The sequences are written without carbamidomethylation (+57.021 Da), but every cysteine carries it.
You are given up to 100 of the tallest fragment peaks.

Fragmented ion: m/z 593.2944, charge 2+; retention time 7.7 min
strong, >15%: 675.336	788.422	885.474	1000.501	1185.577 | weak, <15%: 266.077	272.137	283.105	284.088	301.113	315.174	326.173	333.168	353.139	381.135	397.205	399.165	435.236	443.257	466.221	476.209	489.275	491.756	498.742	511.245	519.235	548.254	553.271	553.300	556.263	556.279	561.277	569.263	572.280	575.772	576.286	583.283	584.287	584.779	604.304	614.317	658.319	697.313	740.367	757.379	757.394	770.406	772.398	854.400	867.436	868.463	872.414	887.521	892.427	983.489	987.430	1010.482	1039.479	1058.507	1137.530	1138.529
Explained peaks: int DR (272.137) | b(3)-H2O (283.105) | b(3)-NH3 (284.088) | b(3) (301.113) | b(4)-NH3 (381.135) | int DPLA (397.205) | y(4) (489.275) | b(5) (511.245) | precursor-H2O 2+ (584.287) | precursor-NH3 2+ (584.779) | y(5) (604.304) | y(6) (675.336) | b(7) (697.313) | y(7)-H2O (770.406) | y(7) (788.422) | y(8) (885.474) | b(9)-H2O (892.427) | y(9) (1000.501) | b(10) (1039.479) | precursor (1185.577)
Candidate peptides:
* GQDPLADRGEK [0.99]
Modified residues: none
Mass error: -3.6 ppm
Explained intensity: 79%
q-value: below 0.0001
Protein's organism: Bos taurus
Observed mass: 1184.574 Da
Residues the ladder does not order: G1-Q2, R8-E10

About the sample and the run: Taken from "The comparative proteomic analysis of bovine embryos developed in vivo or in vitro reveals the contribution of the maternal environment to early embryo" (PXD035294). The sample originates from Bos taurus. Enzymatic digestion was performed using trypsin. The peptides were measured on timsTOF.